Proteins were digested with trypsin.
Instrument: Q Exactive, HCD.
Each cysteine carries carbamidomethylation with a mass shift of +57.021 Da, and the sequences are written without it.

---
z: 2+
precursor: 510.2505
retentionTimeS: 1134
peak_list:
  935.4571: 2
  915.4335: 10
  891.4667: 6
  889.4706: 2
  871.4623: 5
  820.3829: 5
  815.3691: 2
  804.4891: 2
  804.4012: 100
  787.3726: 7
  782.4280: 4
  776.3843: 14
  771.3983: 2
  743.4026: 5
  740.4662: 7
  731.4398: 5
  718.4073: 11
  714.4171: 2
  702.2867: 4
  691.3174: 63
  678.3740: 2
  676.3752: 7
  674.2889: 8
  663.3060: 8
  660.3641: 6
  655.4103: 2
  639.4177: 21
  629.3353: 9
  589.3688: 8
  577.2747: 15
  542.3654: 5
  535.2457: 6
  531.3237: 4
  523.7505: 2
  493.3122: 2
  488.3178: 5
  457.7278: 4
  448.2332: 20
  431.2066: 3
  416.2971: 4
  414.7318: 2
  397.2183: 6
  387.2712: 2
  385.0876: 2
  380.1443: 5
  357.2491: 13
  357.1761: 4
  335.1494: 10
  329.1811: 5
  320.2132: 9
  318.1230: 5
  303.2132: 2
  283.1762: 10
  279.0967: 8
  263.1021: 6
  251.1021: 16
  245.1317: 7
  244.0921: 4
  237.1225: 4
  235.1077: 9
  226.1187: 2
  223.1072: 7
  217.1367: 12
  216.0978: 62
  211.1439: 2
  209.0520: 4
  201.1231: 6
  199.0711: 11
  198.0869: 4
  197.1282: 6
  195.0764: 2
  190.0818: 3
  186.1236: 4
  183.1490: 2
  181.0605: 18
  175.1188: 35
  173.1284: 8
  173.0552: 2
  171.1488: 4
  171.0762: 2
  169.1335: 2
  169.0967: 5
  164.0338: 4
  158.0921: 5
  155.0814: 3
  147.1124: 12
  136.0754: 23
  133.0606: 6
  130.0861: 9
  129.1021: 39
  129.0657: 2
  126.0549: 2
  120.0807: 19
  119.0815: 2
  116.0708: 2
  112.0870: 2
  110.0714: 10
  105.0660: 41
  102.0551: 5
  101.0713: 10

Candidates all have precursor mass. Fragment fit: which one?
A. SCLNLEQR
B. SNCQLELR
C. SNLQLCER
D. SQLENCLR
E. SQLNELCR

Best fit: E

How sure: confident, 99%
Fragment assignments:
175.1188 → y(1)
335.1494 → y(2)
448.2332 → y(3)
577.2747 → y(4)
691.3174 → y(5)
804.4012 → y(6)
216.0978 → b(2)
329.1811 → b(3)
158.0921 → y(1)-NH3
318.1230 → y(2)-NH3
431.2066 → y(3)-NH3
674.2889 → y(5)-NH3
787.3726 → y(6)-NH3
915.4335 → y(7)-NH3
457.7278 → y(7)-H2O²⁺
198.0869 → b(2)-H2O
199.0711 → b(2)-NH3
357.1761 → internal-LNE
101.0713 → Imm-Q
102.0551 → Imm-E
112.0870 → Imm-R-NH3